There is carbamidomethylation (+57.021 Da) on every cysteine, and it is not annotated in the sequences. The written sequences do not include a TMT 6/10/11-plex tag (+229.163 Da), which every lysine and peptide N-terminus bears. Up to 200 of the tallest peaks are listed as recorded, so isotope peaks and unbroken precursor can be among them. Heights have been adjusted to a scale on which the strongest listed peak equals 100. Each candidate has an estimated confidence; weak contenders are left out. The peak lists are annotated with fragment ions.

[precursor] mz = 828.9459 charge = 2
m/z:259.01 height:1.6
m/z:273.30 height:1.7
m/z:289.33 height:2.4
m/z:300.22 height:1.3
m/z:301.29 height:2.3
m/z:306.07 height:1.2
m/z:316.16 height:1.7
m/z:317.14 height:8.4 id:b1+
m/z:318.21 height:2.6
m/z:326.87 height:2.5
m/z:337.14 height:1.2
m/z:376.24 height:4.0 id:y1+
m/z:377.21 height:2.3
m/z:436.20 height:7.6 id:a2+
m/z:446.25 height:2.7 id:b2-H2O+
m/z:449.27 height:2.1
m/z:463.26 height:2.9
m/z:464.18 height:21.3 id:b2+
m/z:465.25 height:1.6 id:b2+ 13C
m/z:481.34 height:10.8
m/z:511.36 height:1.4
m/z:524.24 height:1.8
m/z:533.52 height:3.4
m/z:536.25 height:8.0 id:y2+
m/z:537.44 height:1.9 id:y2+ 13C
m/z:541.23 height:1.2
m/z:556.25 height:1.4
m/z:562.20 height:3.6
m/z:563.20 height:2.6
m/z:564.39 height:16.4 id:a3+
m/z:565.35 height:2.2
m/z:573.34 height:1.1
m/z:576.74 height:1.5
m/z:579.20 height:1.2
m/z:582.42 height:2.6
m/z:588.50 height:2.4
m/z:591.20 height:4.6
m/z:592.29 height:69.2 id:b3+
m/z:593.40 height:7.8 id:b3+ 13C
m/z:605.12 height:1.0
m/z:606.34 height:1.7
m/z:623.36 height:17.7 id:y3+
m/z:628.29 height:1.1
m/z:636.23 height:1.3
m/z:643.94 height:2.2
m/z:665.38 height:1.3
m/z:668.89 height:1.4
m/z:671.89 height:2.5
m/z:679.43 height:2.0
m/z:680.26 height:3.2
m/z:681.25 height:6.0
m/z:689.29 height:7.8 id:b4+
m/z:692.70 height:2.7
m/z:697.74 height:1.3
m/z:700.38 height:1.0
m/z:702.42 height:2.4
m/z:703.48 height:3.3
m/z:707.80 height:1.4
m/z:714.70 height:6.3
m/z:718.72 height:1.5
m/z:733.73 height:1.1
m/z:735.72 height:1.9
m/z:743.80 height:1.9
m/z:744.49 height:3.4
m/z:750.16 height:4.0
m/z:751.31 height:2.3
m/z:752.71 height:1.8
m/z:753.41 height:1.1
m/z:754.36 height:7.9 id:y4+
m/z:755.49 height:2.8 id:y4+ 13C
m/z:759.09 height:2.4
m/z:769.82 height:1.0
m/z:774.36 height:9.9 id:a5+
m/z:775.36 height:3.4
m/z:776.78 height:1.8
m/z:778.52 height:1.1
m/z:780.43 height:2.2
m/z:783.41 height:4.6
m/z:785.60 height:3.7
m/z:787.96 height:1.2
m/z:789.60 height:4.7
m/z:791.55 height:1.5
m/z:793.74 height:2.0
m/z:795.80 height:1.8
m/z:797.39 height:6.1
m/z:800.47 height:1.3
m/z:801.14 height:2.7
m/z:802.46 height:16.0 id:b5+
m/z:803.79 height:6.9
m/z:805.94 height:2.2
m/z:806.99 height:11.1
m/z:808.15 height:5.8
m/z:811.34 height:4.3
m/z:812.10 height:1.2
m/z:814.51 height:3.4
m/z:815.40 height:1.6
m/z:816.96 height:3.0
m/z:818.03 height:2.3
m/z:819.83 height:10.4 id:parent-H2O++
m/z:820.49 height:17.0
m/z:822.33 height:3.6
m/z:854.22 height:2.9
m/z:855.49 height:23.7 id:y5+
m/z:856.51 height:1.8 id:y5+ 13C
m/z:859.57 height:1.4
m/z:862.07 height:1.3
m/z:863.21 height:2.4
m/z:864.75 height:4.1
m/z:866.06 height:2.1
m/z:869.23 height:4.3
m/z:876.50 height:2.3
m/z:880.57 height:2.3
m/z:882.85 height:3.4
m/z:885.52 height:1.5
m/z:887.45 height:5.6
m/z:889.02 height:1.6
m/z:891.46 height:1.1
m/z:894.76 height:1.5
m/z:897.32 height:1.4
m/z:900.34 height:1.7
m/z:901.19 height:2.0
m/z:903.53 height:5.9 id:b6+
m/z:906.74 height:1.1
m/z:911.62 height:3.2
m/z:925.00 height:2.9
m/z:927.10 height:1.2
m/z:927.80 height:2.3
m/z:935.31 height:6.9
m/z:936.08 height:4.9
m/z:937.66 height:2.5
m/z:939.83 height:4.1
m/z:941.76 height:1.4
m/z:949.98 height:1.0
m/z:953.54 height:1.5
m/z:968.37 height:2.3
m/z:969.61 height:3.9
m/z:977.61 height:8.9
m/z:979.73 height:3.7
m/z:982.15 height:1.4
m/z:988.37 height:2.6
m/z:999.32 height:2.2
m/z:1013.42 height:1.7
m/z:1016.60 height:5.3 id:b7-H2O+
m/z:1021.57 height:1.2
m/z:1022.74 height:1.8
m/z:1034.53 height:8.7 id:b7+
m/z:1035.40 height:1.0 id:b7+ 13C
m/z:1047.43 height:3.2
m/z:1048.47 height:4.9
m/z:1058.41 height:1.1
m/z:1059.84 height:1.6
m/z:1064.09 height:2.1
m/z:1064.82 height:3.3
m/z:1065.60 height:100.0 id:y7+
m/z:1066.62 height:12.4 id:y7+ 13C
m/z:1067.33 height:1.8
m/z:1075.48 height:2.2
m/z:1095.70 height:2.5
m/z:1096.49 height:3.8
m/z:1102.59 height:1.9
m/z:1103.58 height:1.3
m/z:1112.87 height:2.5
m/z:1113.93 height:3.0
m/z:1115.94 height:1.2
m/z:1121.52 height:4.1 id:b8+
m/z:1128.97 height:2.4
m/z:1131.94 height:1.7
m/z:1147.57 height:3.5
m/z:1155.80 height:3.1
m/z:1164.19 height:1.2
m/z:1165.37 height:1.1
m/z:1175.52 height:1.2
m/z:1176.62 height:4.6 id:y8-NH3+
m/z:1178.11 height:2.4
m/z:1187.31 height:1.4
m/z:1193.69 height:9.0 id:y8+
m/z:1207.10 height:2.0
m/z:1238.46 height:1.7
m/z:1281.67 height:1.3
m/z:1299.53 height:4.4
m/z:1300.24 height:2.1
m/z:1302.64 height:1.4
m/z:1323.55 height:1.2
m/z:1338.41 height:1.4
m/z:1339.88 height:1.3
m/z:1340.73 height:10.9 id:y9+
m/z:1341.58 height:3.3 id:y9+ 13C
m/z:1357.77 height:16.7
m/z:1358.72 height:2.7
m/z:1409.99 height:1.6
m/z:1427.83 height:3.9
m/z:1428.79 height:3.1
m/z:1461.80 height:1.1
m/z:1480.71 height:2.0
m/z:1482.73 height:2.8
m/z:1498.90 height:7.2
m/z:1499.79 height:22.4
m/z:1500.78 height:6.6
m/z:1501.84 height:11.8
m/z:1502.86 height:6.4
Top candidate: SFQPITMSCK [firm, 99%]
PTMs: only the fixed ones; Precursor mass error: -0.5 ppm; Share of listed intensity explained: 45%; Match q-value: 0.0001; Protein match: YEATS domain-containing protein 2 (YEATS2, Q9ULM3); Location: 451-460; Species: Homo sapiens; Neutral mass: 1655.877 Da; Residues whose order the peaks leave open: none

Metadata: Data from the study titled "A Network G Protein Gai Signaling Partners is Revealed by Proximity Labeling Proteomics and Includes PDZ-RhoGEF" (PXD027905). The sample under study is from Homo sapiens. The study used BioID2 proximity labeling in intact cells to find proteins that selectively interact with the GTP-bound (active) form of Gαi1. Biotinylated proteins from cells expressing BioID2-tagged Gαi1 constructs, including a constitutively active mutant, were compared by TMT 10-plex quantitative proteomics. All conditions are multiplexed in one pooled, fractionated sample. Protein digestion was performed with trypsin. Acquisition details: instrument Orbitrap Fusion, fragmentation CID. Low-resolution MS/MS; allow 0.5 m/z on fragment masses.